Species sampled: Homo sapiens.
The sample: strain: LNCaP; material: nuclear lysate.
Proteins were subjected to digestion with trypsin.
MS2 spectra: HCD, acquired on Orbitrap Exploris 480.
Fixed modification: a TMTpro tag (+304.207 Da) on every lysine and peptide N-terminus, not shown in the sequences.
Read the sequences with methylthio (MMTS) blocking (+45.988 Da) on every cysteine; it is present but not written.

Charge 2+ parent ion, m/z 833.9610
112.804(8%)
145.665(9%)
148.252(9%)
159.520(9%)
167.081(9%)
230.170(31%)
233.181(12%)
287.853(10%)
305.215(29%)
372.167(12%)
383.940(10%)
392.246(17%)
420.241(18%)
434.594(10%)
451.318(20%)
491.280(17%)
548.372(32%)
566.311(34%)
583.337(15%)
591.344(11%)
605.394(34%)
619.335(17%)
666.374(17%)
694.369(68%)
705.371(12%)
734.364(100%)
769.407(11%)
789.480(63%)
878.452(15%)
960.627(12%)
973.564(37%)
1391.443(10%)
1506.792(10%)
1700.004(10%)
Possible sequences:
  SSSQPSPSGPK (high, 99%)
Elemental formula: C59[13C]14H121N15[15N]4O24; Theoretical neutral mass: 1665.9183 Da; Mass error: -6.5 ppm; Backbone bonds with an ion: 7 of 10; Protein match: Testis-specific basic protein Y 1 (VCY, O14598); Position in protein: 22-32; Species: Homo sapiens; Measured neutral mass: 1665.907 Da
Peak identities:
mz,ion
451.318,y(1)
548.372,y(2)
605.394,y(3)
789.480,y(5)
973.564,y(7)
392.246,b(1)
566.311,b(3)
694.369,b(4)
878.452,b(6)
666.374,a(4)
305.215,cleaved tag